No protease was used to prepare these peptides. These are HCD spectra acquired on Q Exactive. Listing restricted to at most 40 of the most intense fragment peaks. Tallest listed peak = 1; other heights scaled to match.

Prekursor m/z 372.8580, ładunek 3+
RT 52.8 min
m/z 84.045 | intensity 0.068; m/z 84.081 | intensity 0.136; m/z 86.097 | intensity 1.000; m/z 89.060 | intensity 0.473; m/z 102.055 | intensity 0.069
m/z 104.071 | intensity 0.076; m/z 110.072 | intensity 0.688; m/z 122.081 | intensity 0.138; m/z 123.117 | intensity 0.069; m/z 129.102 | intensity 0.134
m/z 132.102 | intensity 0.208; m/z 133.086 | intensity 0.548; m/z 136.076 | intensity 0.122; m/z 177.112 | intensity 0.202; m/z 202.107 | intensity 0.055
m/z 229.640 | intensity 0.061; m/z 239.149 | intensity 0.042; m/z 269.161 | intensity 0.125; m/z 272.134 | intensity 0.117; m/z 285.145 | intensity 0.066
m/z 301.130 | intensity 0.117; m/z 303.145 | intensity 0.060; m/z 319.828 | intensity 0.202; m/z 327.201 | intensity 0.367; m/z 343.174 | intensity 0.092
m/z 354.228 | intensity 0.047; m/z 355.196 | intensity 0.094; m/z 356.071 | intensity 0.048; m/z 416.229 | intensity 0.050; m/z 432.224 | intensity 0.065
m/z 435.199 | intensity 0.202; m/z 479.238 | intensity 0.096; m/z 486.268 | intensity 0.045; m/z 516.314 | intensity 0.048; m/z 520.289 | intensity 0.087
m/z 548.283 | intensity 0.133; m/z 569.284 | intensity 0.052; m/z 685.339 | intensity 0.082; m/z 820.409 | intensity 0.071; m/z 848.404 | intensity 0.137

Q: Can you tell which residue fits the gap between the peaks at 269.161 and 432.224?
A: Gap: 163.063 | Match: tyrosine (Y) | Residue mass: 163.063

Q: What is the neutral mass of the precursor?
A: The value is 1115.552 Da, the product of (m/z − 1.00728) and 3.

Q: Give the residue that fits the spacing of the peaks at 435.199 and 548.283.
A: Measured gap 113.084 versus residue mass 113.084: a match to leucine or isoleucine (L/I).

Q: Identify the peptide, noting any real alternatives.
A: RDYLHYHI [secure]

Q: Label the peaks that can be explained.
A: 86.10 (imm(L/I)); 110.07 (imm(H)); 132.10 (y1); 136.08 (imm(Y)); 269.16 (y2); 272.13 (b2); 285.15 (y4²⁺); 301.13 (internal HY); 343.17 (b5²⁺); 432.22 (y3); 435.20 (b3); 520.29 (a4); 548.28 (b4); 569.28 (y4); 685.34 (b5); 820.41 (a6); 848.40 (b6)

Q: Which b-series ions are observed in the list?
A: b2, b3, b4, b5 and b6.

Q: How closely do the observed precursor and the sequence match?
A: theoretical_mz=372.8577; error=+0.8 ppm.

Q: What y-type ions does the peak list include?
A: y1, y2, y3 and y4.

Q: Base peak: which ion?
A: You are looking at imm(L/I) at m/z 86.097, which corresponds to the immonium ion of leucine or isoleucine.